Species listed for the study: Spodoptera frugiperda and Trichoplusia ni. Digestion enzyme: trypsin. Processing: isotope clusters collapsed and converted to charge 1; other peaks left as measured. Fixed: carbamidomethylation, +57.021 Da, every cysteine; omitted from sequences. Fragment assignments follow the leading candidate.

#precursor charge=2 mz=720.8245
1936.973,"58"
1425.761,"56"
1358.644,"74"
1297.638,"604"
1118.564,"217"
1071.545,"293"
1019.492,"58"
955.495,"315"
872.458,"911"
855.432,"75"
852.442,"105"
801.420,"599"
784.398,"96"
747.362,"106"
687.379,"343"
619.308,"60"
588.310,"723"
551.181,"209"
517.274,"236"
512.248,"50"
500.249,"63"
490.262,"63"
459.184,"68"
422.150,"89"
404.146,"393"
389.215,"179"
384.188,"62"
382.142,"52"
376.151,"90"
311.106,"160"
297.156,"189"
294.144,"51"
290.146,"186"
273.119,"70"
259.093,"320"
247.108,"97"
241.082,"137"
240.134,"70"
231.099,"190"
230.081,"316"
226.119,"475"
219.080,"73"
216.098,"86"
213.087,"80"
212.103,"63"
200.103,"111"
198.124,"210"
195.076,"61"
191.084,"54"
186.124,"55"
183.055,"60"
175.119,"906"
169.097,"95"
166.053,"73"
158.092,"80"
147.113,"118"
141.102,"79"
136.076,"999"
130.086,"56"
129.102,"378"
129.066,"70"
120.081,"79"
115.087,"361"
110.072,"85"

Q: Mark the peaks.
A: 175.12 y1 +R | 290.15 y2 +D | 389.22 y3 +V | 517.27 y4 +Q | 588.31 y5 +A | 687.38 y6 +V | 801.42 y7 +N | 872.46 y8 +A | 1019.49 y9 +M(ox) | 259.09 b2 +EE | 158.09 y1-NH3 | 273.12 y2-NH3 | 500.25 y4-NH3 | 784.40 y7-NH3 | 855.43 y8-NH3 | 955.50 y9-CH4SO | 1118.56 y10-CH4SO | 241.08 b2-H2O | 404.15 b3-H2O | 551.18 b4-H2O | 231.10 a2 | 191.08 internal-M(ox)A-CO | 200.10 internal-AQ | 219.08 internal-M(ox)A | 311.11 internal-YM(ox) | 382.14 internal-YM(ox)A | 136.08 immonium Y

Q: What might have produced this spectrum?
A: EEYM(ox)ANVAQVDR 99%

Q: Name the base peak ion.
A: Assignment for m/z 136.076: immonium Y, i.e. the immonium ion of tyrosine.

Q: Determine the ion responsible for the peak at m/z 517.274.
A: Identity of m/z 517.274: y4 - the last 4 residues (QVDR), charge 1+.

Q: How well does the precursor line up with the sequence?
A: Theoretical m/z = 720.8248, thus error = -0.4 ppm.

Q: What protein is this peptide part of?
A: Large ribosomal subunit protein mL40 (LOC118275543, A0A9R0EP90, Spodoptera frugiperda), residues 130 to 141; number of other genes with the same peptide: 1.